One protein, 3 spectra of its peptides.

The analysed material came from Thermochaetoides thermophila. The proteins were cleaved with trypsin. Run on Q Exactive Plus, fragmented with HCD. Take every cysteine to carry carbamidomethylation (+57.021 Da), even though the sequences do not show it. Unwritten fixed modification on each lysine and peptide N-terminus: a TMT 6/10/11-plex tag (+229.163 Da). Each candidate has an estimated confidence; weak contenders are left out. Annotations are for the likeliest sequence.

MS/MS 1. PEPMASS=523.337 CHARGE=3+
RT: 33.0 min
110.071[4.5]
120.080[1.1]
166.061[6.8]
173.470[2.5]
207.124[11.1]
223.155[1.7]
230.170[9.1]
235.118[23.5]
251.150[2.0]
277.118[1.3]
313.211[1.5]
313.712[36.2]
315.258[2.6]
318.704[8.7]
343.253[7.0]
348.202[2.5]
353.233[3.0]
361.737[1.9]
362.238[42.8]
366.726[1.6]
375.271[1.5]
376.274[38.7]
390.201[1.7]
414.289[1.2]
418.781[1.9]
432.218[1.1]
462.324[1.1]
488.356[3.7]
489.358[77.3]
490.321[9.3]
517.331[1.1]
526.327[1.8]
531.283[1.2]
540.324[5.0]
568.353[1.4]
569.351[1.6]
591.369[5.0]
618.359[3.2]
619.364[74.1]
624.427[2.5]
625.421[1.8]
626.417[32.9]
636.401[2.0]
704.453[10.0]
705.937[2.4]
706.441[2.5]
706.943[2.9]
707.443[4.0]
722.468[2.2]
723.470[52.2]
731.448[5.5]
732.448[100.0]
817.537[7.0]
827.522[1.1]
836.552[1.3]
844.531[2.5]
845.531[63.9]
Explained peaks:
y1 +K: 376.274
y2 +L: 489.358
y3 +H: 626.417
y3^2+: 313.712
y4 +P: 723.470
y4^2+: 362.238
y5 +L: 836.552
y5^2+: 418.781
b1 +L: 343.253
b2 +F: 490.321
b3 +E: 619.364
b4 +L: 732.448
b5 +L: 845.531
b7^2+ +PH: 540.324
y4-17: 706.441
b5-18: 827.522
a1: 315.258
a2: 462.324
a3: 591.369
a4: 704.453
a5: 817.537
p-18^3+: 517.331
PH-28 internal: 207.124
HL-28 internal: 223.155
PH internal: 235.118
HL internal: 251.150
FE internal: 277.118
LPH internal: 348.202
FEL internal: 390.201
imm H: 110.071
imm F: 120.080
intact tag: 230.170
Peptide call: LFELLPHLK, 99%

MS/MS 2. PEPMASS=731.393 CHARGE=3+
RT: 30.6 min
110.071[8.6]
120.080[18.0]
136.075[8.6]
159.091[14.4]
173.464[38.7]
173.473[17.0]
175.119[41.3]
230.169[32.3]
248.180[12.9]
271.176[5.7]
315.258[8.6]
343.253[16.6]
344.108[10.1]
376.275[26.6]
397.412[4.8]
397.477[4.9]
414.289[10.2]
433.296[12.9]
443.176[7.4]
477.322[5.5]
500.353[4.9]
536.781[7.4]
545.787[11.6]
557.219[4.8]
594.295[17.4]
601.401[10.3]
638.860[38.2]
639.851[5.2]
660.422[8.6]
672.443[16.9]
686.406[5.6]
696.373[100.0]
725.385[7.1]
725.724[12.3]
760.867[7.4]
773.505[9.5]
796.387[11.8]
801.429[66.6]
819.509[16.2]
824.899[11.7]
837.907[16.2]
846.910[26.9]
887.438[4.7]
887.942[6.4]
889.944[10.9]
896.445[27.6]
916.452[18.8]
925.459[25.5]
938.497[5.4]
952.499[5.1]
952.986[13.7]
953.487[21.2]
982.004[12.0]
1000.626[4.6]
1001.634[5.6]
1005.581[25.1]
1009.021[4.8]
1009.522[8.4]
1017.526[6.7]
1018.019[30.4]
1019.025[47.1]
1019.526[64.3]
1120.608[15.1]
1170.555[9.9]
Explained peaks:
y1 +R: 175.119
y4 +VII: 500.353
y5 +T: 601.401
y6 +A: 672.443
y7 +F: 819.509
y8 +W: 1005.581
y9 +D: 1120.608
y10^2+ +R: 638.860
y11^2+ +D: 696.373
y15^2+: 889.944
y16^2+ +A: 925.459
b1 +L: 343.253
b2 +A: 414.289
b5 +GSQ: 686.406
b6 +D: 801.429
b7 +D: 916.452
b8^2+ +R: 536.781
b9^2+ +D: 594.295
b11^2+ +WF: 760.867
b12^2+ +A: 796.387
b13^2+ +T: 846.910
b14^2+ +V: 896.445
b15^2+ +I: 952.986
b16^2+ +I: 1009.522
y2-17: 271.176
b9-17: 1170.555
b13-18^2+: 837.907
b14-18^2+: 887.438
a1: 315.258
p-18^3+: 725.385
p-17^3+: 725.724
imm F: 120.080
imm W: 159.091
intact tag: 230.169
b14-18^2+ isotope: 887.942
b15^2+ isotope: 953.487
Peptide call: LAGSQDDRDWFATVIIR, 99%

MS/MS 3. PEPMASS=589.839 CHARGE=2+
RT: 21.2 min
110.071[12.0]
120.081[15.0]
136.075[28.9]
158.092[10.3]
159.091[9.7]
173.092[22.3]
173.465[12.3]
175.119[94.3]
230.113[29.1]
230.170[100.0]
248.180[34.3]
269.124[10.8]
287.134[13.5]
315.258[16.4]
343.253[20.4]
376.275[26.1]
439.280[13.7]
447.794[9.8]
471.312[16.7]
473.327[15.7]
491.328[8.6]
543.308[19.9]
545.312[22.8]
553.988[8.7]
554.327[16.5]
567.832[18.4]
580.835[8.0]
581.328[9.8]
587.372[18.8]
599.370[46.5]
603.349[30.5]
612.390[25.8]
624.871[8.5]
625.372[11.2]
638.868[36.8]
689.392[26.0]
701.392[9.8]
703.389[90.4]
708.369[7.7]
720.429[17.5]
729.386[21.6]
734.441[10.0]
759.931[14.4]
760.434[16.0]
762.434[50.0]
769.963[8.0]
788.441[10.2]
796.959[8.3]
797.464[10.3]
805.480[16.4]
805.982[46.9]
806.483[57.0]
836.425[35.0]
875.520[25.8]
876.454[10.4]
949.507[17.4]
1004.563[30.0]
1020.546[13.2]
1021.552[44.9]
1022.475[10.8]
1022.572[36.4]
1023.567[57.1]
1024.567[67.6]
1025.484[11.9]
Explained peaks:
y1 +R: 175.119
y5: 708.369
y6 +Q: 836.425
b1 +I: 343.253
b2 +Q: 471.312
b3 +Q: 599.370
b4 +Y: 762.434
b5 +L: 875.520
b6 +E: 1004.563
y1-17: 158.092
y2-17: 287.134
a1: 315.258
a4: 734.441
p-18^2+: 580.835
p-17^2+: 581.328
imm Y: 136.075
intact tag: 230.170
Peptide call: IQQYLER, 99%

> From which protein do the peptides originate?
Putative cleavage and polyadenylation protein (CTHT_0073250, G0SHT0, Chaetomium thermophilum).

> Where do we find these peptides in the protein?
IQQYLER (310-316), LFELLPHLK (522-530), LAGSQDDRDWFATVIIR (543-559).

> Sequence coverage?
They cover 4% of the protein, 33 of its 753 residues.